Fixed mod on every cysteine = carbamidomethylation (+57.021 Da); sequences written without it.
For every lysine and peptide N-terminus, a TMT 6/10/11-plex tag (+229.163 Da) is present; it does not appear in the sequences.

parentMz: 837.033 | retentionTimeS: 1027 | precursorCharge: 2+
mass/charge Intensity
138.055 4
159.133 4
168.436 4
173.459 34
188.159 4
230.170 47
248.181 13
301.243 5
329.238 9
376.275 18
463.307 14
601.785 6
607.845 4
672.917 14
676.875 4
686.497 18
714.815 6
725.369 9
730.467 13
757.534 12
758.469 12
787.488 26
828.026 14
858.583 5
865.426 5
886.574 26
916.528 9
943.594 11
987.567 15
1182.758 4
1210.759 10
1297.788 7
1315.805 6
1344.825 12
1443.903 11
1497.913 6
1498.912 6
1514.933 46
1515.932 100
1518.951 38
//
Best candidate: VKAEGPGLSK
Match confidence: very strong
Calculated monoisotopic mass: 1672.0492 Da
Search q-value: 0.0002
Organism: Homo sapiens
Order not fixed by the main ion series: P6-L8
Fragment ions:
230.17	cleaved tag
301.24	a1
329.24	b1
376.28	y1
463.31	y2
672.92	y9²⁺
686.50	b2
730.47	y5
757.53	b3
787.49	y6
828.03	precursor-H2O²⁺
858.58	a4
886.57	b4
916.53	y7
943.59	b5
987.57	y8
1182.76	a8
1210.76	b8
1297.79	b9
1344.83	y9

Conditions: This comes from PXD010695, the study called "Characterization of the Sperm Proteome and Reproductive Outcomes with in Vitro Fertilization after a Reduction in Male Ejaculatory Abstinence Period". The sample originates from Homo sapiens. Sample conditions: material: sperm from semen; clinical group: normal. Digest: trypsin. Mass spectrometer: Orbitrap Fusion. Fragmentation method: HCD.